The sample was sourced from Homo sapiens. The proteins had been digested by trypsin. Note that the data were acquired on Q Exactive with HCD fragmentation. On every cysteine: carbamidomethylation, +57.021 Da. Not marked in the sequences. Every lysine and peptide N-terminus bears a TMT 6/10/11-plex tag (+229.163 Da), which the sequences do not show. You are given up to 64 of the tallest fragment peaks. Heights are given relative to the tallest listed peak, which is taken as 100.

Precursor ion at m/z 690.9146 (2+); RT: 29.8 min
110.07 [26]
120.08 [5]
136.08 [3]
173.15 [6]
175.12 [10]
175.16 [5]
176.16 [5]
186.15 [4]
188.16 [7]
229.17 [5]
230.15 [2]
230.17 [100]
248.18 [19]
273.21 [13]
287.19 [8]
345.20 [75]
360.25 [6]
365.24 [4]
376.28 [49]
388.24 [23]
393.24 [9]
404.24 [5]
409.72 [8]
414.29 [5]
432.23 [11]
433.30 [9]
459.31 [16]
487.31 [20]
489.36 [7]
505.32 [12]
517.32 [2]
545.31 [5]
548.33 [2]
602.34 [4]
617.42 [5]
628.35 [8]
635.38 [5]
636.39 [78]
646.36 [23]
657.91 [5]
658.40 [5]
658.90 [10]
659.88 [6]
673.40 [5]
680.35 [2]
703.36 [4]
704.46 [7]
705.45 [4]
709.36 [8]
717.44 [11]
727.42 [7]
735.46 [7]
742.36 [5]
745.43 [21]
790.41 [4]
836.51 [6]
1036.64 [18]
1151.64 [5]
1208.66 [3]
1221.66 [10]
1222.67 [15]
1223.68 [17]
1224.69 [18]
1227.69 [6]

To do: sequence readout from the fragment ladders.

The neutral mass calculated from the precursor m/z 690.9146 and charge 2+ is 1379.815 Da.

y ions in order from the C-terminus, measured from water plus a proton (19.018):
y1 376.28: +357.26 = K(+229.16)
y3 636.39: +260.11 = possibly L/I + M(+15.99), or P + Y
y4 735.46: +99.07 = V
y5 836.51: +101.05 = T
y7 1036.64: +200.13 = possibly L/I + S, or T + V
Gap from the last y ion to MH+: 344.18 = maybe D, after taking off the terminal +229.16

Series: b; read from: N-terminus; start: a proton (1.007):
b1 345.20: +344.19 = maybe D, after taking off the terminal +229.16
b2 432.23: +87.03 = S
b3 545.31: +113.08 = L/I
b4 646.36: +101.05 = T
b5 745.43: +99.07 = V
From: last b ion; to: whole peptide (MH+ - H2O); difference: 617.38 = a gap of unknown composition

Putting the steps together: {344.19}SLTV{260.11}K. This is not a full sequence. Mass does not tell L from I, so L stands for either.

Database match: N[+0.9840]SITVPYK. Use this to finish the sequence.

[+229.1629]-N[+0.9840] weighs 344.190, for the gap of 344.19.
PY weighs 260.116, for the gap of 260.11.
The peptide's calculated mass is 1379.807 Da.

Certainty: high
Fragment ions: 136.08 -> imm Y, 230.17 -> intact tag, 345.20 -> b1, 376.28 -> y1, 404.24 -> a2, 432.23 -> b2, 517.32 -> a3, 545.31 -> b3, 628.35 -> b4-H2O, 636.39 -> y3, 646.36 -> b4, 717.44 -> a5, 727.42 -> b5-H2O, 735.46 -> y4, 745.43 -> b5, 836.51 -> y5, 1036.64 -> y7